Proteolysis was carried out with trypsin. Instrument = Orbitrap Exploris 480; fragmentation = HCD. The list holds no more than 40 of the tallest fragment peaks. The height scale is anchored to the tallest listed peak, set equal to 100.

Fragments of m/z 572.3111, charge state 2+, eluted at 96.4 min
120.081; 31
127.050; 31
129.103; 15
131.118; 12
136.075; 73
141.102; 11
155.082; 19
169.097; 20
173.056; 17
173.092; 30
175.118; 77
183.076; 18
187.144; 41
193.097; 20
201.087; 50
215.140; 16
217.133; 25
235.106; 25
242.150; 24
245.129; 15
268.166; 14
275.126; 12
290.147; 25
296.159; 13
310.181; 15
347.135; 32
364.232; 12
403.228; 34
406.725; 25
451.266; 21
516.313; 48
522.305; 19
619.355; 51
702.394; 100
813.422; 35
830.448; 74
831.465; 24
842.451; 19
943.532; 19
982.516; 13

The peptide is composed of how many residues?
Number of residues: 9.

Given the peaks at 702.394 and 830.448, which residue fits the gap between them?
The two peaks differ by 128.054; this matches glutamine (Q), residue mass 128.059.

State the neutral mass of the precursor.
Subtract 1.00728 from the m/z and multiply the result by 2: 1142.608 Da.

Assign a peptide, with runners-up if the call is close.
EAIQWLIDR
P(correct): 99%

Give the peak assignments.
a2+ (173.092) | y1+ (175.118) | b2-H2O+ (183.076) | b2+ (201.087) | IQ internal (242.150) | y2+ (290.147) | b3-H2O+ (296.159) | y3+ (403.228) | y6-H2O++ (406.725) | y4+ (516.313) | y5+ (702.394) | y6-NH3+ (813.422) | y6+ (830.448) | y7+ (943.532)

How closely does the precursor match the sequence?
Theory gives m/z 572.3115; the error is then -0.7 ppm.

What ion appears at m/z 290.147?
The peak at m/z 290.147 is the ion y2+, which here means the last 2 residues (DR), charge 1+.

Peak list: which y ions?
y1, y2, y3, y4, y5, y6 and y7.

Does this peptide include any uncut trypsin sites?
None present.